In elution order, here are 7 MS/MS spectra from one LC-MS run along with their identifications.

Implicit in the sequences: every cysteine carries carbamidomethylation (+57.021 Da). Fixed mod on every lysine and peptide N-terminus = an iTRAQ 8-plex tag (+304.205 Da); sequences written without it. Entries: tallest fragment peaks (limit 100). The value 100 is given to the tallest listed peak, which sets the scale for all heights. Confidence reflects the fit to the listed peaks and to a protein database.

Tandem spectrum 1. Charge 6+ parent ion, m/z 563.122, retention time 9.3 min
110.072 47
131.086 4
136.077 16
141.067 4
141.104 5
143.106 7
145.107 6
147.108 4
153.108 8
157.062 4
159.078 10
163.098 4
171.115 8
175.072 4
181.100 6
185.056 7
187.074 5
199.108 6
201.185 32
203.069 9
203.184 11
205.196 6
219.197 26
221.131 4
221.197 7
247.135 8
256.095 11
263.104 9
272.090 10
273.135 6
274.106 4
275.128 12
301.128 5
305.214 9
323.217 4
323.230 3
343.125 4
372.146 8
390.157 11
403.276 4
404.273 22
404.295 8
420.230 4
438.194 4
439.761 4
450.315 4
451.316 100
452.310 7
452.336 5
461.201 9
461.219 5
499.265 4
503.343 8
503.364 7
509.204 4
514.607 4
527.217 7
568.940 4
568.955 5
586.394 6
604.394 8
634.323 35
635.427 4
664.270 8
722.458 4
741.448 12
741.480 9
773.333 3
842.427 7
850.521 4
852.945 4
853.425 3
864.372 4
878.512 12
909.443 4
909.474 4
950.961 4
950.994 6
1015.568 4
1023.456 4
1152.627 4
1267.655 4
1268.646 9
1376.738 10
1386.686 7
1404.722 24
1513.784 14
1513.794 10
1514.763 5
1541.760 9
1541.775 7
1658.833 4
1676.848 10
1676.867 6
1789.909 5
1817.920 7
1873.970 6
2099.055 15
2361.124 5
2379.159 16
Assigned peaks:
110.072  H immonium
136.077  Y immonium
159.078  int AS
199.108  int TP
263.104  int FD
273.135  int HY-CO
301.128  int HY
305.214  intact tag
404.273  b1
439.761  b5++
451.316  y1
461.201  int PTFD
503.343  b2
514.607  b10+++
568.955  b11+++
586.394  b3-H2O
604.394  b3
634.323  b8++
635.427  y3
722.458  y4
741.448  b4
850.521  a5
878.512  b5
909.474  b12++
950.994  b13-H2O++
1015.568  b6
1152.627  b7
1267.655  b8
1386.686  b9-H2O
1404.722  b9
1513.784  a10
1541.775  b10
1817.920  b12
2099.055  b15-H2O
2361.124  b17-H2O
2379.159  b17
Peptide: VVTHHHHDHHYITPTFDASDSALK, 0.99
Molecular formula: C137[13C]14H225N43[15N]2O43 | Backbone bonds with an ion: 16 of 23

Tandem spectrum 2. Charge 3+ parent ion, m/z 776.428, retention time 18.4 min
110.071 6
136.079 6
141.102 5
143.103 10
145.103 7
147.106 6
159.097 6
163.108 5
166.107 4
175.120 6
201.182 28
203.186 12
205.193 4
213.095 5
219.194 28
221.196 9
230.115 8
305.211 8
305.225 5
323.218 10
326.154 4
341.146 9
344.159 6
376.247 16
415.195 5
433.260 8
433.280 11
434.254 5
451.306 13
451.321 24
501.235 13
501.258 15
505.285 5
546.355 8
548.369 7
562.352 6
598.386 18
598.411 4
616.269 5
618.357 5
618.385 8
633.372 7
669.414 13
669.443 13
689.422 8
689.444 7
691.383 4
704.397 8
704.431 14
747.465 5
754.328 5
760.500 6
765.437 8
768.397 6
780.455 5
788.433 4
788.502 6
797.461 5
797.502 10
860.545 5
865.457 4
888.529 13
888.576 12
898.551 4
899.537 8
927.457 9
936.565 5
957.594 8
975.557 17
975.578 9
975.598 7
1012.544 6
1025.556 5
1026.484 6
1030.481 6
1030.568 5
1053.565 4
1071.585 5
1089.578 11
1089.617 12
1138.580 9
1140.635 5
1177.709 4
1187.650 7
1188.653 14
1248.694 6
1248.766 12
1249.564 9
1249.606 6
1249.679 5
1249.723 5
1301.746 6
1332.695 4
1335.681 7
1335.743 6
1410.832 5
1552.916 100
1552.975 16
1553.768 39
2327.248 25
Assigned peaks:
305.211  intact tag
451.321  y1
546.355  b2
598.386  y2
669.414  y3
704.431  b4
768.397  y11-NH3++
780.455  y4-NH3
860.545  a6
888.529  b6
975.578  b7
1140.635  y7
1187.650  b9
1335.681  y9-NH3
Peptide: QISAAISPDQNTQAFK, 0.90
Molecular formula: C88[13C]14H167N27[15N]2O32 | Backbone bonds with an ion: 8 of 15

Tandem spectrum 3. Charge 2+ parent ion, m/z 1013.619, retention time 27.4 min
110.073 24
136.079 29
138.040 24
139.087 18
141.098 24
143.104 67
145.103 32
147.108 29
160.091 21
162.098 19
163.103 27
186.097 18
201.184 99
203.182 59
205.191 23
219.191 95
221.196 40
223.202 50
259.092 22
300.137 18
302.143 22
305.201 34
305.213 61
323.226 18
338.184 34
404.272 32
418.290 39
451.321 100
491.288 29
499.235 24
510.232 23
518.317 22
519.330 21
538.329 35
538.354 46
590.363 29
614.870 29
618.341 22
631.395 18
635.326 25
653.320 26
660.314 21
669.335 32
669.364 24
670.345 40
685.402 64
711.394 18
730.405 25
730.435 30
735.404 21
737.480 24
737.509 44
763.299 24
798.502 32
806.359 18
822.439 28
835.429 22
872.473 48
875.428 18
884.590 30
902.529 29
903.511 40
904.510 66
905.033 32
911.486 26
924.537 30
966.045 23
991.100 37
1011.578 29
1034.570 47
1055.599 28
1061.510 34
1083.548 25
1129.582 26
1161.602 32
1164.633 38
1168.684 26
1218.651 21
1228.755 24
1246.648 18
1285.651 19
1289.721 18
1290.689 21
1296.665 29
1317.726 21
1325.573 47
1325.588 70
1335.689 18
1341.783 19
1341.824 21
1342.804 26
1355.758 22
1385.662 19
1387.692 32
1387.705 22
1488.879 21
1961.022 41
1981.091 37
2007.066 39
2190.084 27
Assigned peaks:
305.213  intact tag
451.321  y1
538.354  y2
614.870  b5++
737.509  b1
798.502  y4
884.590  b2
1228.755  b5
1289.721  y8
1341.824  b6
1488.879  b7
Peptide: KFMNVIFSK, 0.90
Molecular formula: C74[13C]21H156N21[15N]3O21S | Backbone bonds with an ion: 6 of 8

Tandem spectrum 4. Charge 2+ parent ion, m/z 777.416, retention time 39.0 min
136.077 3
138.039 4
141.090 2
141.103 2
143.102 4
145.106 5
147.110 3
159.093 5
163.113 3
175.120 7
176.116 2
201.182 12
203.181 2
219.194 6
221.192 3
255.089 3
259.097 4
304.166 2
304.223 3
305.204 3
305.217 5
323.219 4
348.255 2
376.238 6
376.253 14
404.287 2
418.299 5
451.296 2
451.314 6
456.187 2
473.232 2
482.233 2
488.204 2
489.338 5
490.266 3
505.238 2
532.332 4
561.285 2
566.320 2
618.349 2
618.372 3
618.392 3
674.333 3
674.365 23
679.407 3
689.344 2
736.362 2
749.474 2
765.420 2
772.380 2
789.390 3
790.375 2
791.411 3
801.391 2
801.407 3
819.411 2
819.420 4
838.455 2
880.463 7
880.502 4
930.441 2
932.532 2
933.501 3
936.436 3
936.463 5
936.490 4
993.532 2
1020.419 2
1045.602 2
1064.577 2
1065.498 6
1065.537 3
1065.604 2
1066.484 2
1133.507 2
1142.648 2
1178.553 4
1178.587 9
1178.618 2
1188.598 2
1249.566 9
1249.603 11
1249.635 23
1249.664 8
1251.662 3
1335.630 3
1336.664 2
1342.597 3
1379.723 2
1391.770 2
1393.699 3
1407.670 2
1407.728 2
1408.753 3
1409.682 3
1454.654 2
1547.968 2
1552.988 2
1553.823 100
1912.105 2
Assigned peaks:
159.093  W immonium
175.120  y1
304.166  y2
348.255  a1
376.253  b1
489.338  b2
561.285  y4
618.372  b3
674.365  y5
772.380  y6-NH3
789.390  y6
880.463  b5
936.463  y7
1064.577  b7
1065.498  y8
1178.587  y9
1379.723  b9
Peptide: AIEFDLAWER, 0.99
Molecular formula: C65[13C]7H108N17[15N]O20 | Backbone bonds with an ion: 9 of 9

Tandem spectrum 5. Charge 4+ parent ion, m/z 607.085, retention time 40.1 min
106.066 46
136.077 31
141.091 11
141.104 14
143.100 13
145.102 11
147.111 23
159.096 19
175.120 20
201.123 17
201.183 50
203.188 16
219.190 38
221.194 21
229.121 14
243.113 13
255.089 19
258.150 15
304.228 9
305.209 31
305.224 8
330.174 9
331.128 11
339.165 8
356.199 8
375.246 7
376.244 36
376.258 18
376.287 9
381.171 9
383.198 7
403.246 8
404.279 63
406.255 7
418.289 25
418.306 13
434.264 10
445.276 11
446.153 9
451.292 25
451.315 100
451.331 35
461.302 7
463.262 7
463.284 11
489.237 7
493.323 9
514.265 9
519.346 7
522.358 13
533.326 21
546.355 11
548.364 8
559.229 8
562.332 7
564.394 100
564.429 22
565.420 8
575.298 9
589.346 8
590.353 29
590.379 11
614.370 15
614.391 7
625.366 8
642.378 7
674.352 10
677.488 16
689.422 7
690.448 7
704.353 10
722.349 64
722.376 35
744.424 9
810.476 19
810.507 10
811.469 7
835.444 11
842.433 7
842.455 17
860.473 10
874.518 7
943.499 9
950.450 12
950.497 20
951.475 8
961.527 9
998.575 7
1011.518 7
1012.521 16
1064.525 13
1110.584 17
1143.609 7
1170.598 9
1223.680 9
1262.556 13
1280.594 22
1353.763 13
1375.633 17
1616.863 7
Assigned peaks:
376.244  b1
445.276  b2-H2O
446.153  int DNTD
451.315  y1
463.284  b2
564.394  y2
677.488  y3
704.353  b5-H2O
722.349  b5
835.444  b6
1064.525  b8
1262.556  b10-H2O
1280.594  b10
Peptide: ASSGDLDNTDIINQILK, 0.99
Molecular formula: C90[13C]14H177N27[15N]2O36 | Backbone bonds with an ion: 9 of 16

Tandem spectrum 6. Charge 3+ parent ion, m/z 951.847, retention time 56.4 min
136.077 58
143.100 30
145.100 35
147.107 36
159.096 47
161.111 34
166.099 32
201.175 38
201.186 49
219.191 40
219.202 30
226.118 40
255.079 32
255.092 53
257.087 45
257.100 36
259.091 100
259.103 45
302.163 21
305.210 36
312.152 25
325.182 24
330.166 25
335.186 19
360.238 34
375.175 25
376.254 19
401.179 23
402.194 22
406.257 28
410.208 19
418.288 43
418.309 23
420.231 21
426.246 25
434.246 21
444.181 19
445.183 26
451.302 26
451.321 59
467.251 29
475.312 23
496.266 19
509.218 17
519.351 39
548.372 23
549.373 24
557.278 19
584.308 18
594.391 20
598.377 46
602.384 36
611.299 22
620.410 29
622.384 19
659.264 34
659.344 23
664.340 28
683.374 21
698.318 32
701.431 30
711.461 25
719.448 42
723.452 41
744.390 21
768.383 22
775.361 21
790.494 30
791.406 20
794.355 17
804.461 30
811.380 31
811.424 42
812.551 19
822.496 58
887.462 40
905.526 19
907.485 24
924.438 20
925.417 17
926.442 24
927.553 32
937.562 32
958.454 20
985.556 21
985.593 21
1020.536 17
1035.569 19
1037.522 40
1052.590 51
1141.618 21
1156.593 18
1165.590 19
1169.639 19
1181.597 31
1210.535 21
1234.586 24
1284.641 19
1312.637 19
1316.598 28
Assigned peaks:
305.210  intact tag
406.257  b1
451.321  y1
519.351  b2
598.377  y2
602.384  b3-H2O
683.374  y9-H2O++
711.461  y3
719.448  b4
790.494  b5
927.553  y5
937.562  b6
1052.590  b7
1141.618  y7
Peptide: TITVAFDETTSLEDVDTLFK, 0.99
Molecular formula: C114[13C]14H205N27[15N]2O43 | Backbone bonds with an ion: 11 of 19

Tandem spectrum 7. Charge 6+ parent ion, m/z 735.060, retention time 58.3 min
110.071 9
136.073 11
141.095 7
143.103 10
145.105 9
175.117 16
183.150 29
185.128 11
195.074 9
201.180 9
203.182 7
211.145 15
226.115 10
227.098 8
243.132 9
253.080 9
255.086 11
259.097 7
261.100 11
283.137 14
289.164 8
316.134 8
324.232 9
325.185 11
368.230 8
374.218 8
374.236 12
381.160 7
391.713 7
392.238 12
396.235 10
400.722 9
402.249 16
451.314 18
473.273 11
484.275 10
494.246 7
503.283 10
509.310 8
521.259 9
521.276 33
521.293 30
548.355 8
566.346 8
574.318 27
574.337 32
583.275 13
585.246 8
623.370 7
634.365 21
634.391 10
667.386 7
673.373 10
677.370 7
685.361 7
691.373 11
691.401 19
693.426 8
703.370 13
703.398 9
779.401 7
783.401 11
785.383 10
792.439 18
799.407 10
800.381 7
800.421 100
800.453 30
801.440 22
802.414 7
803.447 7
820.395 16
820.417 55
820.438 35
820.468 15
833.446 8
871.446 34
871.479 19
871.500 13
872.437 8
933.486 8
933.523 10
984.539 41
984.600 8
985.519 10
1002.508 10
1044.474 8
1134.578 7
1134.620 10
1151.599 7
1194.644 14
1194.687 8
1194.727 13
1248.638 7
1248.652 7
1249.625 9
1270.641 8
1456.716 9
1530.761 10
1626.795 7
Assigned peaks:
110.071  H immonium
136.073  Y immonium
175.117  y1
289.164  y2
325.185  int NPL
391.713  y7-H2O++
392.238  b1
400.722  y7++
402.249  y3
503.283  b2-H2O
509.310  int PQGLL
521.293  b2
574.337  y5
634.365  b3
673.373  b4-H2O
685.361  y6-H2O
691.401  b4
703.370  y6
783.401  y7-NH3
792.439  a5
800.421  y7
802.414  b5-H2O
820.438  b5
871.479  y8
933.523  b6
984.539  y9
1134.578  b8
1151.599  b19-H2O++
1194.687  y11
1248.638  b9
1456.716  b11-NH3
1530.761  b12
Peptide: SELGELSNNPQGLLLEAIHSAGYSGALANPLLAPETALNR, 0.90
Molecular formula: C186[13C]7H314N53[15N]O63 | Backbone bonds with an ion: 18 of 39

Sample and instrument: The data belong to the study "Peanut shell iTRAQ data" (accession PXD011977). The sample is from Arachis hypogaea. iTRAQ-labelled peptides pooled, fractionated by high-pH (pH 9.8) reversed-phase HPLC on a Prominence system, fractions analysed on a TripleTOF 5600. The sample was digested using trypsin. MS/MS acquired on TripleTOF 5600.